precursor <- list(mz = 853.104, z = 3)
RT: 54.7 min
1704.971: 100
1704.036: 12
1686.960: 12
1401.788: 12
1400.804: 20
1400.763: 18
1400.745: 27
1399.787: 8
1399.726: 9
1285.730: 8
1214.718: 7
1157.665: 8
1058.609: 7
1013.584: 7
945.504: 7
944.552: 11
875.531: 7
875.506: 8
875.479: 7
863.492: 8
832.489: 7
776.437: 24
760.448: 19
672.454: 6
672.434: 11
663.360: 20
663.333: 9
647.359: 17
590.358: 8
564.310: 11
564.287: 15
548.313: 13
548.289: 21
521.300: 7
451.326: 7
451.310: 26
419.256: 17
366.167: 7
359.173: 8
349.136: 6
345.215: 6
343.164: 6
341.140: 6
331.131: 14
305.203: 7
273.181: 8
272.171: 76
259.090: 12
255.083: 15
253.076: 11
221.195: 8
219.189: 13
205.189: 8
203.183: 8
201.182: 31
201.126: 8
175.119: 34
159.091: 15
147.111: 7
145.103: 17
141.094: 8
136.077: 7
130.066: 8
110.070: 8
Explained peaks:
mz,ion
175.119,y1
272.171,y2
564.287,b3
647.359,y5
663.360,b4
776.437,b5
875.506,b6
Peptide call: [+304.2054]-SGDVLVTSFSELEGNAFLDPR [probable]
PTMs: an iTRAQ 8-plex tag on the N-terminus
Monoisotopic mass: 2556.3015 Da
Intensity explained: 22%
Species: Arachis hypogaea
Stretches of unproven order: S1-D3, T7-A16, F17-D19

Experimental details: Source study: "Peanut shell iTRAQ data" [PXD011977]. The sample was obtained from Arachis hypogaea. Conditions of this sample: run type: fraction series; material: shell; extract: high-pH reversed-phase peptide fraction; itraq channels: mixed treatment conditions. Digestion: trypsin. For these measurements the instrument was TripleTOF 5600.